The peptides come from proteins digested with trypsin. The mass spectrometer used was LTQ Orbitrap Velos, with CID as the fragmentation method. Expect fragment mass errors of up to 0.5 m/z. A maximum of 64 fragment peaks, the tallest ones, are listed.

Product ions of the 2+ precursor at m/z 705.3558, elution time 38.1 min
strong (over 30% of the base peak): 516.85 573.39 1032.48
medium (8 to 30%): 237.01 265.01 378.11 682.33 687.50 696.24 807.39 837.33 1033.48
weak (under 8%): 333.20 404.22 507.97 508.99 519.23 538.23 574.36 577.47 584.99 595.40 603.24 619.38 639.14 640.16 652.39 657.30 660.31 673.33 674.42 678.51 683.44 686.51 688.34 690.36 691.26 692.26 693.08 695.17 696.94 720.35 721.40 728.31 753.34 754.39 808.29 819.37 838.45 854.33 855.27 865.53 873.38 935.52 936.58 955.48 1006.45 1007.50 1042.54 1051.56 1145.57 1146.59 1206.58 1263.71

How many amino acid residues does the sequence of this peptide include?
Its length is 13 residues.

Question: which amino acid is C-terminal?
The residue is lysine (K).

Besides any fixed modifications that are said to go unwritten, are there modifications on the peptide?
No, nothing to report.

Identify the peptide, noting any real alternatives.
TYLPQSFPSGQGK
Confidence: high, 99%

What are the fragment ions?
237.01,a2
265.01,b2
378.11,b3
404.22,y8(2+)
516.85,y10(2+)
573.39,y6 or y11(2+)
603.24,b5
673.33,b6-NH3
690.36,b6
691.26,b6+i
696.24,prec-H2O(2+)
720.35,y7
721.40,y7+i
807.39,y8
808.29,y8+i
819.37,b7-H2O
837.33,b7
838.45,b7+i
935.52,y9
1032.48,y10
1033.48,y10+i
1145.57,y11
1146.59,y11+i
1206.58,b11

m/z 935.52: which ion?
The annotation at m/z 935.52 is y9, which stands for the last 9 residues (QSFPSGQGK), charge 1+.

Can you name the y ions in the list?
y7, y8, y9, y10 and y11.

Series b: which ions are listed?
b2, b3, b5, b6, b7 and b11.